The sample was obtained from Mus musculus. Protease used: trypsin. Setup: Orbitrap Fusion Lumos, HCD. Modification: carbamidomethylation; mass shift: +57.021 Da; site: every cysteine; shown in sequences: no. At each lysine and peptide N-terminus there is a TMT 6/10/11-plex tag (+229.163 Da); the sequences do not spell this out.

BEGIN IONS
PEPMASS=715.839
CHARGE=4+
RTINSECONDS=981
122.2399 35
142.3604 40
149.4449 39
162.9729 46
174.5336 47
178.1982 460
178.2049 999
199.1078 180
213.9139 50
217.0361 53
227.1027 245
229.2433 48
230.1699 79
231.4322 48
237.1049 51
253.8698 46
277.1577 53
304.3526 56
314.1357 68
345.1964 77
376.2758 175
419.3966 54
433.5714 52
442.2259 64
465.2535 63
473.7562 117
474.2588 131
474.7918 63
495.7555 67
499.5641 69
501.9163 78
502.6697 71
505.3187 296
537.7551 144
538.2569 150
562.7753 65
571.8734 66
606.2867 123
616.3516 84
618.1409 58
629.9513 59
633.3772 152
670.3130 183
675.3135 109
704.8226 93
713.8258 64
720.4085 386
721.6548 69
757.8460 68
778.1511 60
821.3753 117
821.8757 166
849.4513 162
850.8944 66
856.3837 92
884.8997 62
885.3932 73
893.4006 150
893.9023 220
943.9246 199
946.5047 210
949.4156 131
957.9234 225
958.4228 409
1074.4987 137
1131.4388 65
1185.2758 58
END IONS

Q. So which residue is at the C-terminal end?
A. K = lysine.

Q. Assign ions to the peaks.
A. b15^2 M+1 at 958.42 | y4 at 720.41 | y2 at 505.32 | b15^2 at 957.92 | b14^2 M+1 at 893.90 | y6 at 946.50 | b9^2 at 670.31 | y1 at 376.28 | b12^2 M+1 at 821.88 | y5 at 849.45 | y3 at 633.38 | b7^2 M+1 at 538.26 | b14^2 at 893.40 | b7^2 at 537.76 | b7 at 1074.50 | b15-NH3^2 at 949.42 | y6^2 M+1 at 474.26 | b8^2 at 606.29 | y6^2 at 473.76 | b12^2 at 821.38 | b4 at 675.31 | b10-H2O^2 at 704.82 | b13-NH3^2 at 856.38 | y3-NH3 at 616.35 | whole tag at 230.17 | b1 at 345.20 | int(PES) at 314.14 | b10^2 at 713.83

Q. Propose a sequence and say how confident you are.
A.
- DQSDRQDHQSSQSGEPESQEK	firm

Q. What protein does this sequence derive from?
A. Pre-mRNA-splicing factor 38B (Prpf38b, Q80SY5), residues 513 to 533.

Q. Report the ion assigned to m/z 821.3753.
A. That's b12^2 at m/z 821.3753, in other words the first 12 residues (DQSDRQDHQSSQ), charge 2+.

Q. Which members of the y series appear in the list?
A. y1, y2, y3, y4, y5 and y6.